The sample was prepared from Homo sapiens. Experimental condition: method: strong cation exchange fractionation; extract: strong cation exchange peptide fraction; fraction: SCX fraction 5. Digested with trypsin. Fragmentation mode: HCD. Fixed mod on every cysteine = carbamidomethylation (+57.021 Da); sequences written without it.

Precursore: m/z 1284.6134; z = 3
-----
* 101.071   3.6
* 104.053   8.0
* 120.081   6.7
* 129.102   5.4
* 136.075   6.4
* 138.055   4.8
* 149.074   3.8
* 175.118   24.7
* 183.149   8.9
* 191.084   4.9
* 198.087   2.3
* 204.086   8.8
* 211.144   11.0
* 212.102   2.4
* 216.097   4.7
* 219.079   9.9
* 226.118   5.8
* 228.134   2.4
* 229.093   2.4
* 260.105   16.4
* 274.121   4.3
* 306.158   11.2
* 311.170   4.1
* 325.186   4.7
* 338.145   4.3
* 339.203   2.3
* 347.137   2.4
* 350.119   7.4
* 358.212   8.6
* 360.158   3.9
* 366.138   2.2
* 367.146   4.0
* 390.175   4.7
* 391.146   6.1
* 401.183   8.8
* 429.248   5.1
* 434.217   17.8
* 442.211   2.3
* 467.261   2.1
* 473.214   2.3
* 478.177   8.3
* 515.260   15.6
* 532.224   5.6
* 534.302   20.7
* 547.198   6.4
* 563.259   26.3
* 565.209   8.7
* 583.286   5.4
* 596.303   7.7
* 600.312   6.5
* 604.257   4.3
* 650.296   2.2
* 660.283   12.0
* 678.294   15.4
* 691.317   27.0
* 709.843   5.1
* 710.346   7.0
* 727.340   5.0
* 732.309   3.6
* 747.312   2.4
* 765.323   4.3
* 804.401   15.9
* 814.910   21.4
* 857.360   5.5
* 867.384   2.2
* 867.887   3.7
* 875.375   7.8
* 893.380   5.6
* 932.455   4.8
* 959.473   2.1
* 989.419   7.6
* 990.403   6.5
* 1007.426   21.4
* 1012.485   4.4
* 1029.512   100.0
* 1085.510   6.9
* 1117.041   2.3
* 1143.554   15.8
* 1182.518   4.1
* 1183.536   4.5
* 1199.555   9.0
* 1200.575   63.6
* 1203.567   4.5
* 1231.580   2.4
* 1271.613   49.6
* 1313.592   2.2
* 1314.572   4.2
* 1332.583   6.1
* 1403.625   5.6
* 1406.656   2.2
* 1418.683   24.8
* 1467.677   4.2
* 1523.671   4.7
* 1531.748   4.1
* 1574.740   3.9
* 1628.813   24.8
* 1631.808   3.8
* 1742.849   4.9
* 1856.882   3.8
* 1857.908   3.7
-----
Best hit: SMMQSLSQNPDLAAQMMLNSPLFTANPQLQEQMR picked at isotope +1
ID confidence: very likely
PTMs: none
Calculated monoisotopic mass: 3849.7980 Da
Bonds covered: 19 of 33
Fragment annotation:
101.071	immonium Q
104.053	immonium M
120.081	immonium F
175.118	y(1)
183.149	internal-PL-CO
191.084	a(2)
198.087	internal-QS-H2O
211.144	internal-PL
212.102	internal-NP
216.097	internal-QS
219.079	b(2)
226.118	internal-PQ
228.134	internal-LN
260.105	internal-MQ
306.158	y(2)
339.203	internal-PQL
347.137	internal-MQS
350.119	b(3)
358.212	internal-PLF
391.146	internal-MMQ
434.217	y(3)
467.261	internal-PQLQ
478.177	b(4)
515.260	y(8)²⁺
547.198	b(5)-H2O
563.259	y(4)
565.209	b(5)
596.303	internal-PQLQE
650.296	a(6)
660.283	b(6)-H2O
678.294	b(6)
691.317	y(5)
747.312	b(7)-H2O
765.323	b(7)
804.401	y(6)
875.375	b(8)-H2O
893.380	b(8)
932.455	y(7)
989.419	b(9)-H2O
990.403	b(9)-NH3
1007.426	b(9)
1012.485	y(8)-NH3
1029.512	y(8)
1143.554	y(9)
1314.572	b(12)-H2O
1332.583	b(12)
1403.625	b(13)
1742.849	y(15)-NH3
1856.882	y(16)-NH3